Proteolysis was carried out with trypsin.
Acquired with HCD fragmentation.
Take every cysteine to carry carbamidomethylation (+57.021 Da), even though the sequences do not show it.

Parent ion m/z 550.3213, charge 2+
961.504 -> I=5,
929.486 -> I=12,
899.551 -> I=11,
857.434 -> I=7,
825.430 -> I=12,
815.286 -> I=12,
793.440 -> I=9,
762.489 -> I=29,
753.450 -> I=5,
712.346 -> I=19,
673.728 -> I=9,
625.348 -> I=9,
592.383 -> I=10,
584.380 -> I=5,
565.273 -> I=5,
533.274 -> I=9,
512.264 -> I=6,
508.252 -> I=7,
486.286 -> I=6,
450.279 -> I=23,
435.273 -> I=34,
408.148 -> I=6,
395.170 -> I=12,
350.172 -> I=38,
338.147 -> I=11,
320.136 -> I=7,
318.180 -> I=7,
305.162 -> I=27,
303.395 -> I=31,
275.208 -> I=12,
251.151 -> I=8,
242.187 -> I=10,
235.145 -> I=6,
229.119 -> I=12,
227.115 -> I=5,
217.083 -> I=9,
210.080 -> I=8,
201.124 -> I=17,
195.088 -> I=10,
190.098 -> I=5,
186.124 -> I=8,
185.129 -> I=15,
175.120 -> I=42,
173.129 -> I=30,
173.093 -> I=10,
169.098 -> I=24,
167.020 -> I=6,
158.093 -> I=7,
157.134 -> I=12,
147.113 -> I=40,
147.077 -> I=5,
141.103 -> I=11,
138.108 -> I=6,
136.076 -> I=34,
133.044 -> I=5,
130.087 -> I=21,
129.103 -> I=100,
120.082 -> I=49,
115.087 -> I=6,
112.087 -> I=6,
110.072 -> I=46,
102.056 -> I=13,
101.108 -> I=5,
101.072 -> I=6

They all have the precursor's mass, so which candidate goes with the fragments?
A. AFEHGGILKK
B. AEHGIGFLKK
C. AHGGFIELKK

Option B, AEHGIGFLKK. Ion matches (b and y): 4 for A, 12 for B and 4 for C.

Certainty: 99%
Labelled peaks: y1 147.113 | y2 275.208 | y5 592.383 | y7 762.489 | y8 899.551 | y8^2 450.279 | b3 338.147 | b4 395.170 | b5 508.252 | b6 565.273 | b7 712.346 | b8 825.430 | y1-H2O 129.103 | y1-NH3 130.087 | b3-H2O 320.136 | a2 173.093 | int IGF 318.180 | K immonium 101.108 | E immonium 102.056 | H immonium 110.072 | F immonium 120.082